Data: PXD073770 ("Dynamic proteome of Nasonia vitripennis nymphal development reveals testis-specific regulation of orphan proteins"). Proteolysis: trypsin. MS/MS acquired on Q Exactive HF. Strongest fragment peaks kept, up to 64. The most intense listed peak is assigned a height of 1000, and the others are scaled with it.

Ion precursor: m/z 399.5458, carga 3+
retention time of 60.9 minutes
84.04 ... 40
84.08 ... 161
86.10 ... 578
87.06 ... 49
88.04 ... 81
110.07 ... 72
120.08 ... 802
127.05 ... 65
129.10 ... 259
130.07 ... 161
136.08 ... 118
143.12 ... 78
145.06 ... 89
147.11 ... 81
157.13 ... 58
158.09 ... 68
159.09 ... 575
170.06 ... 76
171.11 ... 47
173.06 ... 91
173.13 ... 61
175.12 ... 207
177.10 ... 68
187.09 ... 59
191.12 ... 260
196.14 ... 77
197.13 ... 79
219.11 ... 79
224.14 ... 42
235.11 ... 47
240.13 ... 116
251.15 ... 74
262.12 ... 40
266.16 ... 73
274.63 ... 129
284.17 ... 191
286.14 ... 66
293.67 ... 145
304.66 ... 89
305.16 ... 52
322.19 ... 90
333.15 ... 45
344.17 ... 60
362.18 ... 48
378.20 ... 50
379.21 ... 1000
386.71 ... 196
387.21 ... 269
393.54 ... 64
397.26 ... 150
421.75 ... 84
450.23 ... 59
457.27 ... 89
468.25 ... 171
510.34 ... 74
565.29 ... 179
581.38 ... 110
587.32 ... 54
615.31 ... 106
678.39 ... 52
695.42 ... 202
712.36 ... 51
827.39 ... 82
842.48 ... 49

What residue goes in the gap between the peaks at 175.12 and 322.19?
The spacing of 147.07 matches phenylalanine (F), whose residue mass is 147.07.

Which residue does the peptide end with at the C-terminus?
It is arginine (R).

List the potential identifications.
QIKDFWGFR, very high, 99%

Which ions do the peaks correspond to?
175.12 [y1+], 322.19 [y2+], 379.21 [y3+], 565.29 [y4+], 712.36 [y5+], 827.39 [y6+], 158.09 [y1-NH3+], 305.16 [y2-NH3+], 362.18 [y3-NH3+], 274.63 [y4-NH3++], 224.14 [b2-H2O+], 468.25 [b4-NH3+], 615.31 [b5-NH3+], 393.54 [p-H2O+++], 84.04 [immonium Q-NH3], 84.08 [immonium K-NH3], 86.10 [immonium L/I], 88.04 [immonium D], 120.08 [immonium F], 159.09 [immonium W]
Likely co-fragmented peptide: DGLAFNAIIHK (3+), giving 147.11 [y1+], 173.06 [b2+], 284.17 [y2+], 286.14 [b3+], 397.26 [y3+], 510.34 [y4+], 581.38 [y5+], 695.42 [y6+], 842.48 [y7+]